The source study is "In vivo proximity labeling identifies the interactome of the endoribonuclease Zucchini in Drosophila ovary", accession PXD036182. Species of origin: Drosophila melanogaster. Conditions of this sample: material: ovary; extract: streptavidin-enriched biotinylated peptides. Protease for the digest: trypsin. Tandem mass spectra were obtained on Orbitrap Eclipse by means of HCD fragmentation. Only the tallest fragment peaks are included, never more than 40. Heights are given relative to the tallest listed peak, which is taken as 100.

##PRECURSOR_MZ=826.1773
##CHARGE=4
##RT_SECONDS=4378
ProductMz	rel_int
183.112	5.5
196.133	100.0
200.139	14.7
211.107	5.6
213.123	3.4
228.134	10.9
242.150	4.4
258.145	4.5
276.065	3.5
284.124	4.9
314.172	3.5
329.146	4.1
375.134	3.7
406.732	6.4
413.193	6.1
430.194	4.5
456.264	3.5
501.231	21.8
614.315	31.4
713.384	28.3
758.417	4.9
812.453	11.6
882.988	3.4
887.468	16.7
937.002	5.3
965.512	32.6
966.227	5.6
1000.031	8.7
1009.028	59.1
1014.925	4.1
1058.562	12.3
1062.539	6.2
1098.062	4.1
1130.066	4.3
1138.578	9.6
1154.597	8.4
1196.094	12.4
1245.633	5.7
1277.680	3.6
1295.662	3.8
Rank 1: (cam)-VTDGALVVVDC(cam)VSGVC(cam)VQTETVLRQAIAER
Chance of being right: 40%
Next best: other - 60%
Peak annotations:
* 200.14 = internal-VQ-CO
* 228.13 = internal-VQ
* 242.15 = internal-GAL
* 258.15 = b2
* 276.07 = internal-DC(cam)
* 314.17 = internal-VVD
* 375.13 = internal-VDC(cam)
* 430.19 = b4
* 501.23 = b5
* 614.32 = b6
* 713.38 = b7
* 812.45 = b8
* 887.47 = y15^2+
* 937.00 = y16^2+
* 965.51 = y17^2+
* 1000.03 = y18-H2O^2+
* 1009.03 = y18^2+
* 1058.56 = y19^2+
* 1130.07 = y20-NH3^2+
* 1138.58 = y20^2+
* 1196.09 = y21^2+
* 1245.63 = y22^2+